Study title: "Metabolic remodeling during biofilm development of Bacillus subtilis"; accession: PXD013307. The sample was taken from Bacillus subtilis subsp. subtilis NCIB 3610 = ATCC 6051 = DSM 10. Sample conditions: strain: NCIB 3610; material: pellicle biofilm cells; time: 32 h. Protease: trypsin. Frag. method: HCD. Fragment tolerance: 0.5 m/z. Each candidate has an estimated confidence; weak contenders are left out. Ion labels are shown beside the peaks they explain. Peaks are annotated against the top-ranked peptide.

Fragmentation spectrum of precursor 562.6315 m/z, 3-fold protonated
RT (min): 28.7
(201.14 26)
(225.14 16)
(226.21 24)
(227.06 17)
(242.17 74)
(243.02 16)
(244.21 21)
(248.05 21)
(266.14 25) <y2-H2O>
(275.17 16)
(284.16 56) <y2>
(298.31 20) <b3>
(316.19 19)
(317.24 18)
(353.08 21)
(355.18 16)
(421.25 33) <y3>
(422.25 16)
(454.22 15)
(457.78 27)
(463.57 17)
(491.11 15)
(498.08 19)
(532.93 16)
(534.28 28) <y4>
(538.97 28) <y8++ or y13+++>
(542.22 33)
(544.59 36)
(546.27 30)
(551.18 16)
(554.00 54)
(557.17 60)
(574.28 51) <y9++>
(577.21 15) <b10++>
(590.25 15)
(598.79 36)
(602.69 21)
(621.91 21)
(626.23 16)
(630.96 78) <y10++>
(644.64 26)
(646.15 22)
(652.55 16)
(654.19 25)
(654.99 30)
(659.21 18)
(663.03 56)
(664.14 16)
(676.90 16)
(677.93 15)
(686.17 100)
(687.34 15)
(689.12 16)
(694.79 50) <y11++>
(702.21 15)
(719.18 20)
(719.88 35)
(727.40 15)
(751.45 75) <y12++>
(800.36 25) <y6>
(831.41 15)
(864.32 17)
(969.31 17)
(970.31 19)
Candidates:
  ALLQLAM(+15.99)EHEIHHK (99%)
Modifications: oxidation on M7
Elemental formula: C74H120N22O21S
Calculated monoisotopic mass: 1684.8719 Da
Mass error: +0.5 ppm
Explained intensity: 27%
Backbone bonds with an ion: 8 of 13
From protein: Uncharacterized protein YjoA (yjoA, O34334)
Residues: 119-132
Protein's organism: Bacillus subtilis
Measured neutral mass: 1684.873 Da